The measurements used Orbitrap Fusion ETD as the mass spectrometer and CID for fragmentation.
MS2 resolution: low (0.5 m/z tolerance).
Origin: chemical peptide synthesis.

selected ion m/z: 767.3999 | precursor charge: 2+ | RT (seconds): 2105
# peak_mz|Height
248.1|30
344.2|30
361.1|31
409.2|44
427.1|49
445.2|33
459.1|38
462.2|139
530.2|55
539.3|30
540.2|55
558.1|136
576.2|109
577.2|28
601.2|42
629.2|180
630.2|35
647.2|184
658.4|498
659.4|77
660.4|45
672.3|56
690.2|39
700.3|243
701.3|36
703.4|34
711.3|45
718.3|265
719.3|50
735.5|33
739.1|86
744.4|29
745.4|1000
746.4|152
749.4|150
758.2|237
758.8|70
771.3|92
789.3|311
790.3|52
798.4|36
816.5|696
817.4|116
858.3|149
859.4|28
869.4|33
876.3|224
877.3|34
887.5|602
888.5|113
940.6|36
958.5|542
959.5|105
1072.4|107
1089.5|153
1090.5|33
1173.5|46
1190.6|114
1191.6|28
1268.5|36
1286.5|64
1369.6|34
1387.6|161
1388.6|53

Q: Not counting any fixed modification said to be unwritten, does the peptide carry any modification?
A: No, none to report.

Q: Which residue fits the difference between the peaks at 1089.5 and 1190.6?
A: Gap 101.1: threonine (T), residue mass 101.0.

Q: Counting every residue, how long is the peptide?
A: Its length is 15 residues.

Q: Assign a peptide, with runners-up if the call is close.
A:
1) EDVTMAAASPVTLTK (prob. 90%)

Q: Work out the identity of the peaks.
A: 248.1 -> y2 | 361.1 -> y3 | 427.1 -> b4-H2O | 462.2 -> y4 | 558.1 -> b5-H2O | 576.2 -> b5 | 577.2 -> b5 isotope | 629.2 -> b6-H2O | 647.2 -> b6 | 658.4 -> y6 | 659.4 -> y6 isotope | 690.2 -> a7 | 700.3 -> b7-H2O | 701.3 -> b7-H2O isotope | 718.3 -> b7 | 719.3 -> b7 isotope | 745.4 -> y7 | 746.4 -> y7 isotope | 758.2 -> precursor-H2O++ | 771.3 -> b8-H2O | 789.3 -> b8 | 790.3 -> b8 isotope | 798.4 -> y8-H2O | 816.5 -> y8 | 817.4 -> y8 isotope | 858.3 -> b9-H2O | 859.4 -> b9-H2O isotope | 869.4 -> y9-H2O | 876.3 -> b9 | 877.3 -> b9 isotope | 887.5 -> y9 | 888.5 -> y9 isotope | 940.6 -> y10-H2O | 958.5 -> y10 | 959.5 -> y10 isotope | 1072.4 -> b11 | 1089.5 -> y11 | 1090.5 -> y11 isotope | 1173.5 -> b12 | 1190.6 -> y12 | 1191.6 -> y12 isotope | 1268.5 -> b13-H2O | 1286.5 -> b13 | 1369.6 -> b14-H2O | 1387.6 -> b14 | 1388.6 -> b14 isotope

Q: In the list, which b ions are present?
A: b5, b6, b7, b8, b9, b11, b12, b13 and b14.

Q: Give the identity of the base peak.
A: That peak, m/z 745.4, is y7: the last 7 residues (SPVTLTK), charge 1+.

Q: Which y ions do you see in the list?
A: y2, y3, y4, y6, y7, y8, y9, y10, y11 and y12.

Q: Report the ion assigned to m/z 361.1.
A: m/z 361.1 is assigned as y3, that is, the last 3 residues (LTK), charge 1+.